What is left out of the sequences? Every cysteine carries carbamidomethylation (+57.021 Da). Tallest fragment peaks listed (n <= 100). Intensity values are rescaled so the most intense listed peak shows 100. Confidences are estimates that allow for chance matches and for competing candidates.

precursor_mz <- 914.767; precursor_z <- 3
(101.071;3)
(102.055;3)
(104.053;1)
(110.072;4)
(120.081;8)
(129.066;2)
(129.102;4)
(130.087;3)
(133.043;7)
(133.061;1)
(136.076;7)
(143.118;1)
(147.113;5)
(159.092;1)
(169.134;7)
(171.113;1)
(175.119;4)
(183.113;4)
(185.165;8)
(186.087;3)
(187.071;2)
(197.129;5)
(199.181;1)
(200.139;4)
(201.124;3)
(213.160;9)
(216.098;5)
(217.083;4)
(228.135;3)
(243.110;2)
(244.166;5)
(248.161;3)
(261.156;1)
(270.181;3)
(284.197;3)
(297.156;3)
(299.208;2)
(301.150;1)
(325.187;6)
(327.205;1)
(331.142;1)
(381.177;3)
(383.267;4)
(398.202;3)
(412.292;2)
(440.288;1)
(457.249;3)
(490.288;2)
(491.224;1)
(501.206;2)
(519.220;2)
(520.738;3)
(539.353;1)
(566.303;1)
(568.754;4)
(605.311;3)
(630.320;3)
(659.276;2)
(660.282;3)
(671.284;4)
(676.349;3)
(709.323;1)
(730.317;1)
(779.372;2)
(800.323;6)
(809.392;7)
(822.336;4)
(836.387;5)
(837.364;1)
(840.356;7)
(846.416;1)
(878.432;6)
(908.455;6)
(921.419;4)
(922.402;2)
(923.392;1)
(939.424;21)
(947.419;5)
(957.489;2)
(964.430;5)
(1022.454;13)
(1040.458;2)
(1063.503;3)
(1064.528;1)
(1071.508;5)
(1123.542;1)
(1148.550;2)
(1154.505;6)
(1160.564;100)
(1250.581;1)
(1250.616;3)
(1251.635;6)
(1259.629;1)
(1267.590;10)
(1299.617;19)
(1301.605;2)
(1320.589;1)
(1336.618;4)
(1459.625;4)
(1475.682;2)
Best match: QGGQ(deam)FGTYVTNLSEVPVQCADEITK
Probability correct: 80%
Other contenders: Q(deam)GGQFGTYVTNLSEVPVQCADEITK, probability 15%
Localization is not certain.
Protein match: Kinesin-like protein (Tb10.61.1750, Q388B7) | Taxon: Trypanosoma brucei | Observed mass: 2741.279 Da
Labelled peaks for the first candidate: a1 = 101.071, immonium E = 102.055, immonium F = 120.081, y1-H2O = 129.102, y1-NH3 = 130.087, immonium C(cam) = 133.043, immonium Y = 136.076, y1 = 147.113, int(VP-CO) = 169.134, int(VT-H2O) = 183.113, b2 = 186.087, int(GQ(deam)) = 187.071, int(VP) = 197.129, int(NL-CO) = 200.139, int(VT) = 201.124, int(TN) = 216.098, int(SE) = 217.083, int(NL) = 228.135, b3 = 243.110, y2 = 248.161, int(PVQ) = 325.187, y4 = 490.288, a5 = 491.224, b5-H2O = 501.206, b5 = 519.220, y5 = 605.311, y11 2+ = 630.320, b7-H2O = 659.276, int(PVQCAD) = 671.284, y6 = 676.349, b8-H2O = 822.336, y7 = 836.387, b8 = 840.356, b9-H2O = 921.419, b9-NH3 = 922.402, b9 = 939.424, y8-NH3 = 947.419, y8 = 964.430, b10-H2O = 1022.454, b10 = 1040.458, y9 = 1063.503, b11 = 1154.505, y10 = 1160.564, b12-NH3 = 1250.581, y22 2+ = 1250.616, y11 = 1259.629, b12 = 1267.590, b13-H2O = 1336.618, y13 = 1475.682

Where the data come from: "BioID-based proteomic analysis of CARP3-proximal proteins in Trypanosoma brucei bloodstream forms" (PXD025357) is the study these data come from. Sampled organism(s): Trypanosoma brucei. Experimental condition: material: cells; time: bloodstream form. The proteins had been digested by trypsin. Which instrument? Q Exactive. Where isotope peaks gave a fragment's charge, it was converted to its singly charged m/z.